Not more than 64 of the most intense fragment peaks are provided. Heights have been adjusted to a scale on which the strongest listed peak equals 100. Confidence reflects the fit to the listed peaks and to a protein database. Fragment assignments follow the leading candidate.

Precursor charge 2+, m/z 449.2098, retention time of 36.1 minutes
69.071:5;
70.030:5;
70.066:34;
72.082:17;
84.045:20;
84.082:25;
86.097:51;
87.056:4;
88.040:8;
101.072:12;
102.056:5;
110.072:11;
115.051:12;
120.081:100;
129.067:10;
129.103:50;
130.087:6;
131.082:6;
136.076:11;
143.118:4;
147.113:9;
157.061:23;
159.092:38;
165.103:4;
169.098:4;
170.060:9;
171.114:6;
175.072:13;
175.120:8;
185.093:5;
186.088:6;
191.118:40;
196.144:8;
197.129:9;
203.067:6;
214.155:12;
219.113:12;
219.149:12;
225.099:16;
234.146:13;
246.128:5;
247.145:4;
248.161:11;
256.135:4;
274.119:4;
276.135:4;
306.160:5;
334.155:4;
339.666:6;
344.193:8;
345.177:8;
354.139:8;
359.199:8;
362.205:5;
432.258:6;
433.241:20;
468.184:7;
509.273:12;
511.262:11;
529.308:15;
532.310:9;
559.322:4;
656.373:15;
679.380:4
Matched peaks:
147.113 y1 +K
234.146 y2 +S
362.205 y3 +Q
509.273 y4 +F
203.067 b2 +SD
129.103 y1-H2O
130.087 y1-NH3
344.193 y3-H2O
345.177 y3-NH3
339.666 y5-NH3++
175.072 a2
84.045 imm(Q-NH3)
84.082 imm(K-NH3)
88.040 imm(D)
101.072 imm(Q)
120.081 imm(F)
159.092 imm(W)
Matches:
1. SDWFQSK (strong, 85%)
Modified residues: none | Chemical formula: C41H56N10O13 | Monoisotopic mass: 896.4028 Da | Precursor error: +2.5 ppm | Intensity explained: 41% | Bonds covered: 5 of 6 | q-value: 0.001 | Peptide ends: one end was not made by the enzyme | Order not shown by the fragments: S1-D2

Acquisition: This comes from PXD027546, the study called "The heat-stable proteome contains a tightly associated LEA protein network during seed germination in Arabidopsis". organism=Arabidopsis thaliana. The study follows Arabidopsis seed germination over 72 hours, from dry seed through 24, 36, 48, 60 and 72 hours after imbibition. It focuses on the heat-stable proteome, including late embryogenesis abundant proteins, alongside primary metabolites. Three biological replicates per time point were used for proteomics. The proteins underwent trypsin digestion. Fragmentation by HCD; spectra measured on Q Exactive HF.